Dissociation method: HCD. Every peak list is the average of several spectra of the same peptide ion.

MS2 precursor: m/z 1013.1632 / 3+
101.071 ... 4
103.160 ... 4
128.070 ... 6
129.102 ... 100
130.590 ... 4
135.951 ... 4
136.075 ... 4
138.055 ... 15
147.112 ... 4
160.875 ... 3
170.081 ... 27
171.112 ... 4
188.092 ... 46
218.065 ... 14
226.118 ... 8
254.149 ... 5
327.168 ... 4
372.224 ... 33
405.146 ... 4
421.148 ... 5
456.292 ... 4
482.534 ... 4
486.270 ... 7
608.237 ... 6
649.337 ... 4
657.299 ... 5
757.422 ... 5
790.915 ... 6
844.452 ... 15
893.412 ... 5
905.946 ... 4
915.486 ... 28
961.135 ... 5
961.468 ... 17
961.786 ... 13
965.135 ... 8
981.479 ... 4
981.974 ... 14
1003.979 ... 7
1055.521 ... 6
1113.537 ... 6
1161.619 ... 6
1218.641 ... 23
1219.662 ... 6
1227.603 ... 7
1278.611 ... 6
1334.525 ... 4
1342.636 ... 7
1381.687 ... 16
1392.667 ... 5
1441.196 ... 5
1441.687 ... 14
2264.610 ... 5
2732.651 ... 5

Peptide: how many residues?
29 residues.

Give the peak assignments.
  101.071 Q immonium
  129.102 a1
  136.075 Y immonium
  147.112 y1
  171.112 int VA
  226.118 int PQ
  254.149 b2
  327.168 int PTGA
  372.224 y3
  486.270 y4
  757.422 y7
  790.915 y15^2+
  844.452 y8
  905.946 y17^2+
  915.486 y9
  961.135 y28^3+
  961.468 y28^3+ isotope
  981.479 b10-H2O
  1055.521 y20^2+
  1161.619 y11
  1218.641 y12
  1219.662 y12 isotope
  1227.603 b12
  1342.636 b13
  1381.687 y13
  1392.667 y27^2+
  1441.196 y28^2+
  1441.687 y28^2+ isotope

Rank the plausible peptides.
{"[Carbamidomethyl]-VPTGATTQDAEVDDAKYGFVASGTLNPQK": "99%"}